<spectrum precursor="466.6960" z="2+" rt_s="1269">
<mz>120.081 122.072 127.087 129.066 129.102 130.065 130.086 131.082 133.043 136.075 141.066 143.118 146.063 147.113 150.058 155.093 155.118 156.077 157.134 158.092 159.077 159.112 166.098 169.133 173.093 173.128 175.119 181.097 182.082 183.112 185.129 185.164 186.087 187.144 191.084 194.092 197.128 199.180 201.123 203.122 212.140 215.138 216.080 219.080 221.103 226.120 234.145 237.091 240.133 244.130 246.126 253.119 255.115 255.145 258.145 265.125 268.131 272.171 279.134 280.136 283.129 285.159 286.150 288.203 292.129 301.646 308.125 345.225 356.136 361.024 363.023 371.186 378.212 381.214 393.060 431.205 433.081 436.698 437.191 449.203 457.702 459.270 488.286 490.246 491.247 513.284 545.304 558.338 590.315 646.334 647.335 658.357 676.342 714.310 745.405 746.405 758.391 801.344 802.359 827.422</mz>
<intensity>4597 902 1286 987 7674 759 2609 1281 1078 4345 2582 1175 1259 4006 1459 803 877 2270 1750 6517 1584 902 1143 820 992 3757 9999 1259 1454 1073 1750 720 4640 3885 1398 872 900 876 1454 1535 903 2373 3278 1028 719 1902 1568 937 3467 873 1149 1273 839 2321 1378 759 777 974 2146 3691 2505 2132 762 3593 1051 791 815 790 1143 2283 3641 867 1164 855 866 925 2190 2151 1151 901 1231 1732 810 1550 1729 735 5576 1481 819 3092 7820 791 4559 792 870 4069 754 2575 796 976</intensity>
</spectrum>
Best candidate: MSDMSFSK - 0.70
Peak annotations: 120.08 = immonium F, 129.10 = y1-H2O+, 130.09 = y1-NH3+, 147.11 = y1+, 191.08 = a2+, 219.08 = b2+, 234.15 = y2+, 381.21 = y3+, 714.31 = y6+, 801.34 = y7+

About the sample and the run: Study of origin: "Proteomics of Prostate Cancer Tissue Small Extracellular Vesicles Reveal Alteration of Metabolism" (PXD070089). The sample material stems from Mus musculus. Proteolysis was carried out with trypsin. Setup: Q Exactive HF, HCD.